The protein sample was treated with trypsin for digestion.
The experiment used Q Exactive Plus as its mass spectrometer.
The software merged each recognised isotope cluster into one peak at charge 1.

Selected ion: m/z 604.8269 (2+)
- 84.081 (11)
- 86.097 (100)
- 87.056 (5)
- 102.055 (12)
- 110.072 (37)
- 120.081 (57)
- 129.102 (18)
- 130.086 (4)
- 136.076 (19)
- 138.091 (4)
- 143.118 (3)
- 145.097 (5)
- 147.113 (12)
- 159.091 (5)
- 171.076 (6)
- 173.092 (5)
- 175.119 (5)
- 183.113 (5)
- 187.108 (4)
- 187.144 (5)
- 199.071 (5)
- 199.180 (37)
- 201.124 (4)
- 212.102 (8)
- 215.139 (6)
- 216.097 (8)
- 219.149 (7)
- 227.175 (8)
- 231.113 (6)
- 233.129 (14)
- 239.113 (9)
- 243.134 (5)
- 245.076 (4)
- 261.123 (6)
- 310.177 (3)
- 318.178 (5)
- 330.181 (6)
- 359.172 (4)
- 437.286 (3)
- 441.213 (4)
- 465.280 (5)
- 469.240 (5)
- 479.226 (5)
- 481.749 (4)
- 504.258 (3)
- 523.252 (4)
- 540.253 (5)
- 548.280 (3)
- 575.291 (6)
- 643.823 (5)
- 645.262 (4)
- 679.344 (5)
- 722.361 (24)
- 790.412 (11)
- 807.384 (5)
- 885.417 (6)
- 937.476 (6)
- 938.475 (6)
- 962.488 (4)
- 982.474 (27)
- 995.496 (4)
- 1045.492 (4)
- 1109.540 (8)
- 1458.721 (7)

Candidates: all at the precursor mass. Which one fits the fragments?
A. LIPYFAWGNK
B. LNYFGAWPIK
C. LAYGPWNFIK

Option A.

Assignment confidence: high
Ion assignments:
84.081,K-NH3 immonium
86.097,L/I immonium
87.056,N immonium
120.081,F immonium
129.102,y1-H2O+
130.086,y1-NH3+
136.076,Y immonium
147.113,y1+
159.091,W immonium
199.180,a2+
227.175,b2+
233.129,int(PY-CO)
261.123,int(PY)
318.178,y3+
479.226,int(PYFA)
504.258,y4+
548.280,y9++
575.291,y5+
722.361,y6+
885.417,y7+
982.474,y8+